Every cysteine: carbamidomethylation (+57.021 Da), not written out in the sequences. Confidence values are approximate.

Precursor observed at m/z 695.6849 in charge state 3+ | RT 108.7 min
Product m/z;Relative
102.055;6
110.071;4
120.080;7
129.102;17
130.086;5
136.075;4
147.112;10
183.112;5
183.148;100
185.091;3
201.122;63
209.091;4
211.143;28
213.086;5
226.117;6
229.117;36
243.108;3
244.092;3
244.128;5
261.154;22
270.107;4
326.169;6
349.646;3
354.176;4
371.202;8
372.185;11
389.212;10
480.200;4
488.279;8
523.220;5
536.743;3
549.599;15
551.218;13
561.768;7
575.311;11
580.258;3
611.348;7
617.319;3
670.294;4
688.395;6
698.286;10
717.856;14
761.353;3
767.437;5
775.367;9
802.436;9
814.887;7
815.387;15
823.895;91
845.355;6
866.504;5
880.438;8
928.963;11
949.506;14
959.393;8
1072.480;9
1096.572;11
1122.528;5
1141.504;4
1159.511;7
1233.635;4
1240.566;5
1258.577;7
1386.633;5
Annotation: 147.112 -> y1, 261.154 -> y2, 389.212 -> y3, 488.279 -> y4, 575.311 -> y5, 688.395 -> y6, 802.436 -> y7, 949.506 -> y8, 1096.572 -> y9, 1233.635 -> y10, 617.319 -> y10 2+, 717.856 -> y13 2+, 775.367 -> y14 2+, 823.895 -> y15 2+, 880.438 -> y16 2+, 928.963 -> y17 2+, 229.117 -> b2, 326.169 -> b3, 129.102 -> y1-H2O, 130.086 -> y1-NH3, 244.128 -> y2-NH3, 371.202 -> y3-H2O, 372.185 -> y3-NH3, 814.887 -> y15-H2O 2+, 815.387 -> y15-NH3 2+, 201.122 -> a2, 183.148 -> int PL-CO, 185.091 -> int PD-CO, 211.143 -> int PL, 213.086 -> int PD, 243.108 -> int QN, 270.107 -> int PDG, 551.218 -> int PDGSGH, 102.055 -> immonium E, 110.071 -> immonium H, 120.080 -> immonium F
Peptide: VEPLPDGSGHFFNLSVQNK (high)
Modified residues: none; Monoisotopic mass: 2084.0327 Da; Mass error: +0.1 ppm; Bond coverage: 15 of 18; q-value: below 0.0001; Precursor neutral mass: 2084.033 Da

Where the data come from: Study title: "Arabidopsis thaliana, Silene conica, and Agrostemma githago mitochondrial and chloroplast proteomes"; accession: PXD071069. Sample details: organism: Arabidopsis thaliana; strain: Col-0; material: purified chloroplasts from rosette leaves; time: about 9 weeks after sowing; medium: potting mix, short day (10 h light); extract: PreOmics iST lysis, S-trap tryptic digest. Enzyme used for proteolysis: trypsin. Setup: Q Exactive HF, HCD.